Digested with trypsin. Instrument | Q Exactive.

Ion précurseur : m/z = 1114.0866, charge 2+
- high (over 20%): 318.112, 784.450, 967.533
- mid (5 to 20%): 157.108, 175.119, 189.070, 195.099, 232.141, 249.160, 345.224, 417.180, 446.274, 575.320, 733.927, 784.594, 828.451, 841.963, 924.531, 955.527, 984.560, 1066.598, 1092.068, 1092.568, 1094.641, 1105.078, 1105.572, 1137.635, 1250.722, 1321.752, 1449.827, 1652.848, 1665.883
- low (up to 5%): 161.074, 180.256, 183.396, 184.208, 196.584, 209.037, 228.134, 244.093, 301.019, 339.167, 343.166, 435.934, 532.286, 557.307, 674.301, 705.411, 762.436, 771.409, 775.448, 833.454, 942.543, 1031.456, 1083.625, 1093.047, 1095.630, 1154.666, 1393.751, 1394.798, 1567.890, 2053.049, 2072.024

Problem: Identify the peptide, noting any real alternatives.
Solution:
1. GMEVQDTGAAIAVPVGRETLGR (0.99)

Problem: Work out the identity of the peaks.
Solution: 175.119 -> y1 | 232.141 -> y2 | 345.224 -> y3 | 446.274 -> y4 | 575.320 -> y5 | 984.560 -> y9 | 1083.625 -> y10 | 1154.666 -> y11 | 705.411 -> y14++ | 733.927 -> y15++ | 1567.890 -> y16 | 784.450 -> y16++ | 841.963 -> y17++ | 955.527 -> y19++ | 189.070 -> b2 | 318.112 -> b3 | 417.180 -> b4 | 1652.848 -> b17 | 2053.049 -> b21 | 157.108 -> y1-H2O | 557.307 -> y5-H2O | 771.409 -> y7-NH3 | 967.533 -> y9-NH3 | 1066.598 -> y10-NH3 | 1137.635 -> y11-NH3 | 1250.722 -> y12-NH3 | 1321.752 -> y13-NH3 | 1449.827 -> y15-NH3 | 775.448 -> y16-H2O++ | 1665.883 -> y17-NH3 | 833.454 -> y17-NH3++ | 161.074 -> a2 | 1105.078 -> precursor-H2O++ | 1105.572 -> precursor-NH3++ | 228.134 -> VQ internal | 244.093 -> QD internal

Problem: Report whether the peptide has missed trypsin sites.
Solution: 1 in total, after R17.